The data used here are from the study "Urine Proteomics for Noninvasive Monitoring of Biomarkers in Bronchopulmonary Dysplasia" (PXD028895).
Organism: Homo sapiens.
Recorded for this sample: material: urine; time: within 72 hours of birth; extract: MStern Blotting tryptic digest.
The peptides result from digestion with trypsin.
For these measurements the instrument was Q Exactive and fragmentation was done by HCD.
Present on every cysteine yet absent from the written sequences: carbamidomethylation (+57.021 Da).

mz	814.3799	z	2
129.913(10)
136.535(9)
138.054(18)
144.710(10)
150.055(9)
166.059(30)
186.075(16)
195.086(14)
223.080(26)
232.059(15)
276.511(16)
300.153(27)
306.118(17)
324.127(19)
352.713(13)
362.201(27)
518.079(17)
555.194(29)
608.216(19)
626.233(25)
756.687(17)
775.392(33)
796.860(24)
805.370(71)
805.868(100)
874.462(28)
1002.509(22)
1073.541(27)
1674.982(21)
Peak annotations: {"y3": 362.20, "y7": 775.39, "y8": 874.46, "y9": 1002.51, "y10": 1073.54, "b1": 166.06, "b2": 223.08, "b3": 324.13, "b5": 555.19, "b6": 626.23, "b3-H2O": 306.12, "b6-H2O": 608.22, "a2": 195.09, "prec-H2O²⁺": 805.37, "prec-NH3²⁺": 805.87, "internal-DAL": 300.15}
Likeliest peptide: (fo)-HGTCAAQVDALNSQK (prob. 85%); other (prob. 15%)
PTMs: formylation on the N-terminus
Cleavages seen: 8 of 14
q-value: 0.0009
Protein: Ribonuclease T2 (RNASET2, O00584)
Residues: 118-132
Measured neutral mass: 1626.745 Da
Order taken from the database: C4-A5, D9-N12, S13-K15